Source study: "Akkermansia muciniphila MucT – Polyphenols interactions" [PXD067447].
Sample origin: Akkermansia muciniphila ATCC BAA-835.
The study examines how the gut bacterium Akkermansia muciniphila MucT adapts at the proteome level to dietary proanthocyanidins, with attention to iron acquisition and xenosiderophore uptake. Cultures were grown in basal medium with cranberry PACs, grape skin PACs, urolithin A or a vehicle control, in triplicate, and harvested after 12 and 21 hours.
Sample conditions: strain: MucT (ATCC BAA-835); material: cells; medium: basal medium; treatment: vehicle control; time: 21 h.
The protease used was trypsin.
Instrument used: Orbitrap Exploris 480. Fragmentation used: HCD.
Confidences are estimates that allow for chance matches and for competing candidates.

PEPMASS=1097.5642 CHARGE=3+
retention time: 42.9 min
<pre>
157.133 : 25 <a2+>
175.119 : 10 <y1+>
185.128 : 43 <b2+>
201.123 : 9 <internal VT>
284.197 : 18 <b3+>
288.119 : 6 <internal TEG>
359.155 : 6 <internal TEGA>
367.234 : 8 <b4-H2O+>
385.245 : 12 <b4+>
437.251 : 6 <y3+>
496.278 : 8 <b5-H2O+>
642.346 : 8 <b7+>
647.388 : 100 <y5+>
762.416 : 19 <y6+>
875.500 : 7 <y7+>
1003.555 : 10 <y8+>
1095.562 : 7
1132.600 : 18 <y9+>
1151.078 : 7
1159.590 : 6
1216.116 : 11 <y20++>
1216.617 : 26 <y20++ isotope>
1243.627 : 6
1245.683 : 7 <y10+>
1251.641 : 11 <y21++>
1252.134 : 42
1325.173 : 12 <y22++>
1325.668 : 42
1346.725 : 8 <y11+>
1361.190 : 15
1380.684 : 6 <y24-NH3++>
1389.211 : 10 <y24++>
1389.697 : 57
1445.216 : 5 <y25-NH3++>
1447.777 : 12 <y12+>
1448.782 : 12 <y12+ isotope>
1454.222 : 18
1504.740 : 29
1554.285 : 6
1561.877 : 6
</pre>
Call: ALVTEGAFANQNEFTHLTTIEQIDPIYVR
Reliability: secure
Competing matches: none in contention
Elemental formula: C148H228N38O47 | Calculated mass: 3289.6619 Da | Mass error: +2.7 ppm | Matched intensity: 64% | Backbone bonds with an ion: 17 of 28 | Precursor neutral mass: 3289.671 Da | Residues the ladder does not order: A1-L2, G6-A7, N10-L17, P25-I26, Y27-V28